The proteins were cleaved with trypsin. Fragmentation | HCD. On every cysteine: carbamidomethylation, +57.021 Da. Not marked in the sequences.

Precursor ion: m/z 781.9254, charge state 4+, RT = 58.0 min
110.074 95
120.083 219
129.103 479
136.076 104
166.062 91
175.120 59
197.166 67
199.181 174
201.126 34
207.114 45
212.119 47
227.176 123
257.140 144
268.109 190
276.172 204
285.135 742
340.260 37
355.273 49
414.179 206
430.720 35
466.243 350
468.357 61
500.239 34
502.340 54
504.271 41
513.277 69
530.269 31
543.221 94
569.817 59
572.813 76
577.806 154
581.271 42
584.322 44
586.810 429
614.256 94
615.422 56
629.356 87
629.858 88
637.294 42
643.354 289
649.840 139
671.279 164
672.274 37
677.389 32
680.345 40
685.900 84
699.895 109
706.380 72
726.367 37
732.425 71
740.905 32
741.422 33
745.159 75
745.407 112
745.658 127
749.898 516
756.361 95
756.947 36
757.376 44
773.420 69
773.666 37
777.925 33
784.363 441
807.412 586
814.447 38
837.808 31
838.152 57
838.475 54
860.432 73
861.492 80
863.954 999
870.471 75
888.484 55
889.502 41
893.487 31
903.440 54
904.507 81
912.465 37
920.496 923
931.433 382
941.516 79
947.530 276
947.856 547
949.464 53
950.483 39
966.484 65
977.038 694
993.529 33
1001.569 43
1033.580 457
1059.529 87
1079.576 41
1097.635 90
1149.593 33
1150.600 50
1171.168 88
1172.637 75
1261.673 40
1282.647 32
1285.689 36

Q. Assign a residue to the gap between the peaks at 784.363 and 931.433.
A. It works out to 147.070, which fits phenylalanine (F) (residue mass 147.068).

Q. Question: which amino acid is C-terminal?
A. R, arginine.

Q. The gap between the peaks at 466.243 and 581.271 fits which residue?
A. A residue mass of 115.027, that of aspartate (D), matches the observed gap of 115.028.

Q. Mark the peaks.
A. [(175.120, "y1 +R"), (466.243, "y4 +FSG"), (581.271, "y5 +D"), (680.345, "y6 +V"), (584.322, "y10²⁺"), (649.840, "y11²⁺ +M"), (706.380, "y12²⁺ +I"), (749.898, "y13²⁺ +S"), (807.412, "y14²⁺ +D"), (863.954, "y15²⁺ +I"), (920.496, "y16²⁺ +I"), (977.038, "y17²⁺ +L"), (1033.580, "y18²⁺ +L"), (1097.635, "y19²⁺ +K"), (1171.168, "y20²⁺ +F"), (837.808, "y22³⁺ +GI"), (861.492, "y23³⁺ +A"), (904.507, "y24³⁺ +E"), (947.530, "y25³⁺ +E"), (745.159, "y26⁴⁺ +H"), (285.135, "b2 +FH"), (414.179, "b3 +E"), (543.221, "b4 +E"), (614.256, "b5 +A"), (671.279, "b6 +G"), (784.363, "b7 +I"), (931.433, "b8 +F"), (1059.529, "b9 +K"), (530.269, "b9²⁺"), (586.810, "b10²⁺ +L"), (1285.689, "b11 +L"), (643.354, "b11²⁺"), (699.895, "b12²⁺ +I"), (966.484, "y8-NH3"), (1079.576, "y9-NH3"), (1150.600, "y10-NH3"), (577.806, "b10-H2O²⁺"), (257.140, "a2"), (903.440, "a8"), (199.181, "internal LL-CO"), (201.126, "internal SI"), (227.176, "internal LL"), (276.172, "internal FK"), (340.260, "internal LLI"), (355.273, "internal KLL"), (468.357, "internal KLLI"), (502.340, "internal IFKL"), (110.074, "imm H"), (120.083, "imm F"), (745.407, "y26⁴⁺ iso1"), (745.658, "y26⁴⁺ iso2"), (947.856, "y25³⁺ iso1")]

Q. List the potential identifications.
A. FHEEAGIFKLLIIDSIMALFRVDFSGR
Estimated confidence: near certain, 99%